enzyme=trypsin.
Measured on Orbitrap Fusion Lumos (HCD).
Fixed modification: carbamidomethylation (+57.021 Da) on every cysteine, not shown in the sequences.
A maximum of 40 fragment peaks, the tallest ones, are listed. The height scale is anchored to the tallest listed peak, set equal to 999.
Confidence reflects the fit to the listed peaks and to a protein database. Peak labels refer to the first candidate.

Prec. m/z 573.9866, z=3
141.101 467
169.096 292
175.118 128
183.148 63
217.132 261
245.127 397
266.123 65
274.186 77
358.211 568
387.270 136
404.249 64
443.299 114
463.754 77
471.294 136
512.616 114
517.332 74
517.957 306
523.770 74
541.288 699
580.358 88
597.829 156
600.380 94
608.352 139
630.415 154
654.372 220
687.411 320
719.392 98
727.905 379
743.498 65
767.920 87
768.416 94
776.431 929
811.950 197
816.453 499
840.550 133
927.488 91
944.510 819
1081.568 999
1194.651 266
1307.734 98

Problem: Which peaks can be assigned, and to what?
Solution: 1081.568 y9; 944.510 y8; 541.288 y9^2+; 358.211 int. PFL; 816.453 y7; 141.101 a2; 245.127 int. PF; 727.905 y12^2+; 687.411 y6; 517.957 y13^3+; 169.096 b2; 1194.651 y10; 217.132 int. PF-CO; 654.372 y11^2+; 811.950 y14^2+; 597.829 y10^2+; 608.352 int. PFLIH; 471.294 int. PFLI; 387.270 y3; 175.118 y1; 719.392 y12-NH3^2+; 1307.734 y11; 768.416 y13-NH3^2+ isotope; 600.380 y5; 927.488 y8-NH3; 767.920 y13-NH3^2+; 274.186 y2; 463.754 y8-H2O^2+; 266.123 int. HQ

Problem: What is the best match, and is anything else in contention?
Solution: {"PAPFLIHQESNVIVR": "99%"}